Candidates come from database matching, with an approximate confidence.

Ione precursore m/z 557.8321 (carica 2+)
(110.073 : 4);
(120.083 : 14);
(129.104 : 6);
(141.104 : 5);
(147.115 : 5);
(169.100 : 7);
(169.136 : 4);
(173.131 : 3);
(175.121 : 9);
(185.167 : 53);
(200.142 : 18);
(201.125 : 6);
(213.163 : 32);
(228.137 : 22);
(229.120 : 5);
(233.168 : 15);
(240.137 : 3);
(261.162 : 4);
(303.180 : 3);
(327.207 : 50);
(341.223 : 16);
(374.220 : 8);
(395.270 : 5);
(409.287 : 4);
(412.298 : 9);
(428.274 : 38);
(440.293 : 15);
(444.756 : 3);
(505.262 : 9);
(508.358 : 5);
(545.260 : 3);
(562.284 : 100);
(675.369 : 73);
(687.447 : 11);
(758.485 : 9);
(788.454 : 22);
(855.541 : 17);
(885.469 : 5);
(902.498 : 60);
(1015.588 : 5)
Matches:
- VLNLLGMAQR - very high
Modifications: none; Molecular formula: C48H87N15O13S; Precursor error: +15.1 ppm; Share of listed intensity explained: 75%; Cleavages seen: 9 of 9; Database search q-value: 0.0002; Protein's organism: Carnobacterium maltaromaticum; Neutral mass: 1113.650 Da; Residues the ladder does not order: none
Annotated peaks: 562.284 y(5), 675.369 y(6), 902.498 y(8), 185.167 a(2), 327.207 b(3), 213.163 b(2), 788.454 y(7), 228.137 internal LN, 200.142 internal LN-CO, 341.223 internal LNL, 440.293 b(4), 175.121 y(1), 505.262 y(4), 412.298 a(4), 374.220 y(3), 885.469 y(8)-NH3, 1015.588 y(9), 303.180 y(2), 545.260 y(5)-NH3

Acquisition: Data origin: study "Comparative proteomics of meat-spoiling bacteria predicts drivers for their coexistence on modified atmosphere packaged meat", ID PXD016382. Sample details: material: bacterial cells; medium: meat simulation medium; time: exponential growth phase. Cleavage enzyme: trypsin. The mass spectrometer used was Q Exactive HF-X, with HCD as the fragmentation method.